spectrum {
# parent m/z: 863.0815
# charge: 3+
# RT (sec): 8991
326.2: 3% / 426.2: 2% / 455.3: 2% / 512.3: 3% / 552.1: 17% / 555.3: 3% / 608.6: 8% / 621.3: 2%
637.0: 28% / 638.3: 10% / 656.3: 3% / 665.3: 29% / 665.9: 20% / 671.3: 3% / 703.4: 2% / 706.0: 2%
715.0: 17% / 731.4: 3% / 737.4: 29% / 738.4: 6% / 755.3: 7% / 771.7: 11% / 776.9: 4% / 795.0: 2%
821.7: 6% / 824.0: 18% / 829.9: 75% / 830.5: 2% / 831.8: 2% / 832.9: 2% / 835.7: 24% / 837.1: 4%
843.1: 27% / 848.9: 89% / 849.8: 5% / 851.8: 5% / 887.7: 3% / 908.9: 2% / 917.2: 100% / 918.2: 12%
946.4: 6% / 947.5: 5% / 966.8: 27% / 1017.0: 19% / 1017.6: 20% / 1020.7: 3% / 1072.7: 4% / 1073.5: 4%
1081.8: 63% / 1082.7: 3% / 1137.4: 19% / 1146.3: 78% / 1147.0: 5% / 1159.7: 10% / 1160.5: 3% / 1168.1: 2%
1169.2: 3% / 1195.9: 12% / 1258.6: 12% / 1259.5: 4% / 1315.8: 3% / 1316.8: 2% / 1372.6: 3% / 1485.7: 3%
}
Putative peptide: (+43.01)-GPVEETVYQLVGGLRSGMGYC(+57.02)GSK
Posterior probability: 85%
Modified residues: carbamylation on the N-terminus and carbamidomethylation on C21
Formula: C110H175N31O37S2
Calculated mass: 2586.2207 Da
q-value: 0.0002
Protein: Inosine-5'-monophosphate dehydrogenase (guaB, P21879)
Location: 426-449
Taxon: Bacillus subtilis
Precursor neutral mass: 2586.223 Da
Fragment ions:
| m/z | ion |
|---|---|
| 671.3 | y6 |
| 946.4 | y9 |
| 552.1 | y10(2+) |
| 608.6 | y11(2+) |
| 637.0 | y12(2+) |
| 665.3 | y13(2+) |
| 715.0 | y14(2+) |
| 771.7 | y15(2+) |
| 835.7 | y16(2+) |
| 917.2 | y17(2+) |
| 966.8 | y18(2+) |
| 1017.0 | y19(2+) |
| 1081.8 | y20(2+) |
| 1146.3 | y21(2+) |
| 1195.9 | y22(2+) |
| 829.9 | y23(3+) |
| 426.2 | b4 |
| 555.3 | b5 |
| 656.3 | b6 |
| 755.3 | b7 |
| 1159.7 | b10 |
| 1258.6 | b11 |
| 1315.8 | b12 |
| 1372.6 | b13 |
| 1485.7 | b14 |
| 821.7 | b15(2+) |
| 638.3 | b6-H2O |
| 737.4 | b7-H2O |
| 1137.4 | y21-H2O(2+) or y21-NH3(2+) |
| 738.4 | b7-H2O isotope |
| 1160.5 | b10 isotope |
| 1259.5 | b11 isotope |
| 1316.8 | b12 isotope |

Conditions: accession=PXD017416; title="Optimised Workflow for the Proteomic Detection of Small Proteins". Organism(s): Bacillus subtilis subsp. subtilis str. 168. Cells sonicated; optional small-protein enrichment on 8.5 nm pore styrene-divinylbenzene resin; TCEP/iodoacetamide; digestion with trypsin, Lys-C or Arg-C (RapiGest in main experiment); C18 tips; nanoLC C18 20 cm; top20 CID on Orbitrap Elite or top10 HCD on Q Exactive. The sample: strain: 168 trp+; material: cells; extract: Lys-C digest; method: LTQ Orbitrap Elite, CID. The digestion used trypsin. The technique used to fragment the peptides was CID. The fragment scans are low resolution (about ±0.5 m/z).